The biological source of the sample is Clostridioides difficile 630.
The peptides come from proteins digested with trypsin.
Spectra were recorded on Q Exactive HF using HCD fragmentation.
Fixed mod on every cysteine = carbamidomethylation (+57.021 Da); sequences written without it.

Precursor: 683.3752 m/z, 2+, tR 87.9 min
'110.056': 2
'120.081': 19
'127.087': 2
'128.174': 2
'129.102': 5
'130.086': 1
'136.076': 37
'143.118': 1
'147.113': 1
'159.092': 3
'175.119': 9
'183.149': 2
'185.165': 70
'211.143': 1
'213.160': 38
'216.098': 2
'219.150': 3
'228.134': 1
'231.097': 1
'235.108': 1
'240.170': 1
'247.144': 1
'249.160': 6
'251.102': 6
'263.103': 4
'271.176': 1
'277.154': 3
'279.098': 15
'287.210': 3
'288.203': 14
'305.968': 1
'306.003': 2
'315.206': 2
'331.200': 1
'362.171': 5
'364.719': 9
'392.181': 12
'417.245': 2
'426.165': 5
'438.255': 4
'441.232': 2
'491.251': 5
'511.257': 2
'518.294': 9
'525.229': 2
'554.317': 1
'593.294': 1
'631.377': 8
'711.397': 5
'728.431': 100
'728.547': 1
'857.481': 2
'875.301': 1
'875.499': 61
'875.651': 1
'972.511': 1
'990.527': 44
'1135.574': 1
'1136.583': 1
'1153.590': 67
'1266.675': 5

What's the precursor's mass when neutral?
Using (m/z − 1.00728) × 2, the mass is 1364.736 Da.

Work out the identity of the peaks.
175.119: y1; 288.203: y2; 417.245: y3; 518.294: y4; 631.377: y5; 728.431: y6; 364.719: y6^2+; 875.499: y7; 438.255: y7^2+; 990.527: y8; 1153.590: y9; 1266.675: y10; 213.160: b2; 491.251: b4; 271.176: y2-17; 711.397: y6-17; 857.481: y7-18; 972.511: y8-18; 1135.574: y9-18; 185.165: a2; 183.149: int PL-28; 211.143: int PL; 231.097: int TE; 235.108: int DF-28; 249.160: int LY-28; 251.102: int YD-28; 263.103: int DF; 277.154: int LY; 279.098: int YD; 392.181: int LYD; 426.165: int YDF; 441.232: int PLTE; 554.317: int PLTEI; 120.081: immonium F; 136.076: immonium Y; 1136.583: y9-18 13C

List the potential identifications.
VLYDFPLTEIR
Confidence: 0.99

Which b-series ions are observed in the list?
b2 and b4.

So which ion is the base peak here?
m/z 728.431 is labelled y6, which refers to the last 6 residues (PLTEIR), charge 1+.